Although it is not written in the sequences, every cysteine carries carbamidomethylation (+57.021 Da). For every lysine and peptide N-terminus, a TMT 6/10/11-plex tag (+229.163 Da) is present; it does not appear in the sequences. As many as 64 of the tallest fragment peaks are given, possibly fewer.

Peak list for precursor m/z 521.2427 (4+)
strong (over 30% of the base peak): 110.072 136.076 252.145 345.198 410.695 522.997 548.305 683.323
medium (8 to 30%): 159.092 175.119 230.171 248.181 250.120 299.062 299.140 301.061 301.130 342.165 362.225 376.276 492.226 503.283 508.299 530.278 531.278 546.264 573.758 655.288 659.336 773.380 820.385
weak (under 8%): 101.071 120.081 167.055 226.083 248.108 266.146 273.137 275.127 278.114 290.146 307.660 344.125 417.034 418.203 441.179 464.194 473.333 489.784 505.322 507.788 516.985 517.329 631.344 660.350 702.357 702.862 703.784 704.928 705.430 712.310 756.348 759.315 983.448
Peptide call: DWQNYYYHHQQDR (99%)
Modifications: only the fixed ones; Chemical formula: C91[13C]4H125N26[15N]O27; Theoretical neutral mass: 2080.9343 Da; Precursor mass error: +3.6 ppm; Matched intensity: 62%; Bonds covered: 12 of 12; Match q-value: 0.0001; Protein's organism: Rattus norvegicus; Order not shown by the fragments: none
Marked peaks: 175.119 -> y1; 290.146 -> y2; 418.203 -> y3; 546.264 -> y4; 683.323 -> y5; 342.165 -> y5²⁺; 820.385 -> y6; 410.695 -> y6²⁺; 983.448 -> y7; 492.226 -> y7²⁺; 573.758 -> y8²⁺; 655.288 -> y9²⁺; 712.310 -> y10²⁺; 345.198 -> b1; 531.278 -> b2; 659.336 -> b3; 773.380 -> b4; 756.348 -> b4-NH3; 503.283 -> a2; 631.344 -> a3; 516.985 -> prec-NH3⁴⁺; 250.120 -> internal NY-CO; 273.137 -> internal YH-CO; 275.127 -> internal HH; 278.114 -> internal NY; 301.130 -> internal YH; 441.179 -> internal NYY; 464.194 -> internal YYH; 101.071 -> immonium Q; 110.072 -> immonium H; 136.076 -> immonium Y; 159.092 -> immonium W; 230.171 -> cleaved tag

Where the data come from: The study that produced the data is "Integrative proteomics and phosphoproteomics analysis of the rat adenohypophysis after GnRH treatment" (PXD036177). The sample was prepared from Rattus norvegicus. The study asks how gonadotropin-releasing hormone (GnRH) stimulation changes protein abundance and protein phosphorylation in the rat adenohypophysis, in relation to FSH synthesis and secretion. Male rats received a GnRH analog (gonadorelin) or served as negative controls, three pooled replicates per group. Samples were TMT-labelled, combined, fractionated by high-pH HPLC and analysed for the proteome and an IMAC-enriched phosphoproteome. Conditions of this sample: material: adenohypophysis; multiplexed conditions: negative control and GnRH (gonadorelin) treated. Proteolysis was carried out with trypsin. Instrument and fragmentation method: Q Exactive HF, HCD.